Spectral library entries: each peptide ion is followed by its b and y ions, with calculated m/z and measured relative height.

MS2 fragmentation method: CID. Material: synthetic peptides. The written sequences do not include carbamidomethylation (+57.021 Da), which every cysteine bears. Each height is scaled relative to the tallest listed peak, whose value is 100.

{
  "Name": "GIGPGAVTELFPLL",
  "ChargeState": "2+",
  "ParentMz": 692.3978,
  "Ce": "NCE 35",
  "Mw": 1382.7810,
  "ions": [[228.134,6.8,"b3"],[245.186,9.1,"y2"],[342.239,38.7,"y3"],[453.246,100.0,"b6"],[489.307,36.4,"y4"],[552.314,13.6,"b7"],[602.391,38.7,"y5"],[653.362,6.8,"b8"],[731.434,4.5,"y6"],[782.404,18.2,"b9"],[832.482,13.6,"y7"],[895.488,29.6,"b10"],[931.550,9.1,"y8"],[1002.587,4.5,"y9"],[1042.557,50.0,"b11"],[1139.609,18.2,"b12"],[1156.661,9.1,"y11"],[1252.694,4.5,"b13"]]
}

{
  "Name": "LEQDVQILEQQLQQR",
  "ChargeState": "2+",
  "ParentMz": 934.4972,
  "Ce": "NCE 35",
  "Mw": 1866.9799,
  "ions": [[303.178,13.0,"y2"],[371.193,3.0,"b3"],[431.236,38.0,"y3"],[486.219,6.0,"b4"],[544.320,33.0,"y4"],[585.288,17.0,"b5"],[672.379,39.0,"y5"],[713.346,17.0,"b6"],[800.437,64.0,"y6"],[813.434,16.0,"y13(2+)"],[826.430,43.0,"b7"],[877.955,1.0,"y14(2+)"],[929.480,2.0,"y7"],[939.515,8.0,"b8"],[1042.564,100.0,"y8"],[1068.557,30.0,"b9"],[1155.648,48.0,"y9"],[1196.616,24.0,"b10"],[1283.707,57.0,"y10"],[1324.674,26.0,"b11"],[1382.775,9.0,"y11"],[1437.758,49.0,"b12"],[1497.802,7.0,"y12"],[1565.817,28.0,"b13"],[1693.875,17.0,"b14"]]
}

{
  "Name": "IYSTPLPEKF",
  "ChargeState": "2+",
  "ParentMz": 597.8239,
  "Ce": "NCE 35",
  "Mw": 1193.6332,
  "ions": [[277.155,33.0,"b2"],[294.181,10.0,"y2"],[364.187,7.0,"b3"],[365.710,4.0,"y6(2+)"],[423.224,2.0,"y3"],[465.234,5.0,"b4"],[515.284,8.0,"b9(2+)"],[520.277,66.0,"y4"],[541.282,2.0,"y9(2+)"],[562.287,1.0,"b5"],[633.361,3.0,"y5"],[675.371,21.0,"b6"],[730.413,59.0,"y6"],[831.461,13.0,"y7"],[901.467,12.0,"b8"],[918.493,100.0,"y8"],[1029.562,10.0,"b9"],[1081.556,7.0,"y9"]]
}

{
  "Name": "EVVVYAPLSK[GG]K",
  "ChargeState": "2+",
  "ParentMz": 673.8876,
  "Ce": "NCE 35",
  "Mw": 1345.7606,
  "ions": [[229.118,10.0,"b2"],[328.187,22.0,"b3"],[343.713,3.0,"y5(2+)"],[389.251,3.0,"y2"],[427.255,15.0,"b4"],[460.764,6.0,"y7(2+)"],[476.283,8.0,"y3"],[510.298,10.0,"y8(2+)"],[559.832,29.0,"y9(2+)"],[589.367,2.0,"y4"],[590.318,14.0,"b5"],[609.366,1.0,"y10(2+)"],[661.356,21.0,"b6"],[686.420,100.0,"y5"],[757.457,76.0,"y6"],[758.408,15.0,"b7"],[871.492,2.0,"b8"],[920.520,98.0,"y7"],[1019.588,37.0,"y8"],[1118.657,8.0,"y9"],[1200.662,2.0,"b10"]]
}

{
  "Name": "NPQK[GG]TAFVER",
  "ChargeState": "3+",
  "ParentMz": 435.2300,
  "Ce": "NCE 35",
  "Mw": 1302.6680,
  "ions": [[175.119,8.0,"y1"],[202.119,2.0,"y3(2+)"],[212.103,6.0,"b2"],[275.653,22.0,"y4(2+)"],[291.653,4.0,"b4(2+)"],[304.162,21.0,"y2"],[311.171,15.0,"y5(2+)"],[340.162,5.0,"b3"],[342.177,12.0,"b5(2+)"],[361.695,4.0,"y6(2+)"],[377.696,70.0,"b6(2+)"],[403.230,58.0,"y3"],[451.230,20.0,"b7(2+)"],[482.764,12.0,"y7(2+)"],[500.764,5.0,"b8(2+)"],[546.793,16.0,"y8(2+)"],[550.298,100.0,"y4"],[565.285,9.0,"b9(2+)"],[582.299,6.0,"b4"],[595.320,50.0,"y9(2+)"],[621.336,20.0,"y5"],[683.347,5.0,"b5"],[722.383,3.0,"y6"],[754.384,8.0,"b6"],[901.453,1.0,"b7"]]
}

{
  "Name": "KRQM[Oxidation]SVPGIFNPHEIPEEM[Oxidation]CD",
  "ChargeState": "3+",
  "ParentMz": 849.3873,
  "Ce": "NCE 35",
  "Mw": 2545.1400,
  "ions": [[294.075,6.0,"y2"],[373.703,1.0,"b6(2+)"],[441.111,4.0,"y3"],[507.282,3.0,"b9(2+)"],[570.153,2.0,"y4"],[580.816,4.0,"b10(2+)"],[636.747,1.0,"y10(2+)"],[637.837,13.0,"b11(2+)"],[686.364,1.0,"b12(2+)"],[693.769,2.0,"y11(2+)"],[746.398,19.0,"b6"],[754.893,5.0,"b13(2+)"],[767.303,3.0,"y12(2+)"],[796.249,57.0,"y6"],[819.414,22.0,"b14(2+)"],[875.956,100.0,"b15(2+)"],[900.882,21.0,"y15(2+)"],[909.333,7.0,"y7"],[924.483,4.0,"b16(2+)"],[989.004,18.0,"b17(2+)"],[1013.556,2.0,"b9"],[1038.375,2.0,"y8"],[1053.526,20.0,"b18(2+)"],[1127.043,39.0,"b19(2+)"],[1160.625,1.0,"b10"],[1175.434,2.0,"y9"],[1209.530,2.0,"y20(2+)"],[1272.487,7.0,"y10"],[1274.667,2.0,"b11"],[1386.530,1.0,"y11"],[1533.599,2.0,"y12"]]
}

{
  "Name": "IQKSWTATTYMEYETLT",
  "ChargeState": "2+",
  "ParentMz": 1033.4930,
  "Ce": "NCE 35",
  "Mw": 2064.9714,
  "ions": [[334.197,1.6,"y3"],[370.245,6.6,"b3"],[457.277,8.2,"b4"],[463.240,3.3,"y4"],[590.803,3.3,"b10(2+)"],[626.303,14.8,"y5"],[643.356,16.4,"b5"],[656.324,4.9,"b11(2+)"],[720.845,3.3,"b12(2+)"],[744.404,31.2,"b6"],[755.346,11.5,"y6"],[802.377,6.6,"b13(2+)"],[815.441,67.2,"b7"],[866.898,16.4,"b14(2+)"],[886.386,36.1,"y7"],[912.922,8.2,"y15(2+)"],[916.489,62.3,"b8"],[917.422,52.4,"b15(2+)"],[973.964,100.0,"b16(2+)"],[976.951,11.5,"y16(2+)"],[1017.536,36.1,"b9"],[1049.450,6.6,"y8"],[1150.497,9.8,"y9"],[1180.600,59.0,"b10"],[1251.545,13.1,"y10"],[1311.640,37.7,"b11"],[1322.582,9.8,"y11"],[1423.630,4.9,"y12"],[1440.683,47.5,"b12"],[1603.746,21.3,"b13"],[1609.709,4.9,"y13"],[1696.741,3.3,"y14"],[1732.789,21.3,"b14"],[1824.836,9.8,"y15"],[1833.836,4.9,"b15"]]
}

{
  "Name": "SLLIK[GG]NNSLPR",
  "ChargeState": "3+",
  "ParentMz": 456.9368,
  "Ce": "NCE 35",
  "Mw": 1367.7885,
  "ions": [[201.123,22.0,"b2"],[272.172,7.0,"y2"],[314.207,12.0,"b3"],[350.690,6.0,"y6(2+)"],[385.256,11.0,"y3"],[392.240,2.0,"b6(2+)"],[427.292,11.0,"b4"],[449.261,4.0,"b7(2+)"],[472.288,28.0,"y4"],[492.777,5.0,"b8(2+)"],[528.301,34.0,"y8(2+)"],[549.319,3.0,"b9(2+)"],[584.844,100.0,"y9(2+)"],[641.385,1.0,"y10(2+)"],[669.429,3.0,"b5"],[783.472,1.0,"b6"]]
}

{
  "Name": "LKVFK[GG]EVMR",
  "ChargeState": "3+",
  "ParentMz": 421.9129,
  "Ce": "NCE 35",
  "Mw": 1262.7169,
  "ions": [[175.119,12.0,"y1"],[203.118,4.0,"y3(2+)"],[242.186,34.0,"b2"],[244.665,1.0,"b4(2+)"],[306.159,98.0,"y2"],[341.255,14.0,"b3"],[365.734,56.0,"b5(2+)"],[388.708,74.0,"y5(2+)"],[405.228,68.0,"y3"],[430.255,11.0,"b6(2+)"],[462.242,43.0,"y6(2+)"],[479.790,49.0,"b7(2+)"],[488.323,35.0,"b4"],[511.776,82.0,"y7(2+)"],[534.270,100.0,"y4"],[545.310,4.0,"b8(2+)"],[575.824,60.0,"y8(2+)"],[730.461,4.0,"b5"],[776.408,4.0,"y5"],[859.504,5.0,"b6"]]
}

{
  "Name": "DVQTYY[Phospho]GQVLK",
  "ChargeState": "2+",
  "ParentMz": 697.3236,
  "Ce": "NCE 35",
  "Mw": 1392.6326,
  "ions": [[215.103,3.0,"b2"],[260.197,4.0,"y2"],[343.161,15.0,"b3"],[359.265,3.0,"y3"],[444.209,16.0,"b4"],[475.723,2.0,"y7(2+)"],[487.324,3.0,"y4"],[526.247,2.0,"y8(2+)"],[544.345,19.0,"y5"],[590.276,100.0,"y9(2+)"],[607.272,10.0,"b5"],[639.810,5.0,"y10(2+)"],[787.375,53.0,"y6"],[850.302,12.0,"b6"],[950.438,36.0,"y7"],[1035.382,4.0,"b8"],[1051.486,71.0,"y8"],[1134.450,10.0,"b9"],[1179.545,3.0,"y9"],[1247.534,13.0,"b10"]]
}

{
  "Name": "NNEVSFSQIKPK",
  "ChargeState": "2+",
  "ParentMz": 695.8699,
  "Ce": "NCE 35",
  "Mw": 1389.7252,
  "ions": [[229.093,13.0,"b2"],[244.166,22.0,"y2"],[358.136,32.0,"b3"],[372.261,16.0,"y3"],[457.204,10.0,"b4"],[467.771,1.0,"y8(2+)"],[485.345,5.0,"y4"],[517.306,4.0,"y9(2+)"],[544.236,4.0,"b5"],[574.291,5.0,"b10(2+)"],[581.827,11.0,"y10(2+)"],[613.403,8.0,"y5"],[622.817,2.0,"b11(2+)"],[638.848,15.0,"y11(2+)"],[700.435,7.0,"y6"],[778.337,2.0,"b7"],[847.504,23.0,"y7"],[906.395,4.0,"b8"],[934.536,100.0,"y8"],[1019.479,18.0,"b9"],[1033.604,43.0,"y9"],[1147.574,6.0,"b10"],[1162.647,12.0,"y10"]]
}

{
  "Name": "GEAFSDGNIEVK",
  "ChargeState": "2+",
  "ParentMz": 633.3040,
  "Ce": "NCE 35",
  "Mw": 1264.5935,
  "ions": [[187.071,6.0,"b2"],[246.181,10.0,"y2"],[258.108,19.0,"b3"],[375.224,18.0,"y3"],[405.177,18.0,"b4"],[431.219,1.0,"y8(2+)"],[488.308,8.0,"y4"],[492.209,8.0,"b5"],[504.753,13.0,"y9(2+)"],[540.272,53.0,"y10(2+)"],[602.351,4.0,"y5"],[607.236,13.0,"b6"],[659.372,27.0,"y6"],[774.399,33.0,"y7"],[778.300,3.0,"b8"],[861.431,100.0,"y8"],[891.384,12.0,"b9"],[1008.500,34.0,"y9"],[1020.427,12.0,"b10"],[1079.537,16.0,"y10"],[1119.495,16.0,"b11"]]
}

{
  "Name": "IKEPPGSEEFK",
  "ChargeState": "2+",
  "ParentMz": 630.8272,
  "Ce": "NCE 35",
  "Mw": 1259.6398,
  "ions": [[242.186,15.0,"b2"],[294.181,4.0,"y2"],[371.229,38.0,"b3"],[397.190,2.0,"y7(2+)"],[445.716,3.0,"y8(2+)"],[484.240,1.0,"b9(2+)"],[574.285,11.0,"y10(2+)"],[622.356,13.0,"b6"],[793.373,6.0,"y7"],[838.430,1.0,"b8"],[890.425,100.0,"y8"],[967.473,8.0,"b9"],[1019.468,46.0,"y9"],[1114.542,2.0,"b10"]]
}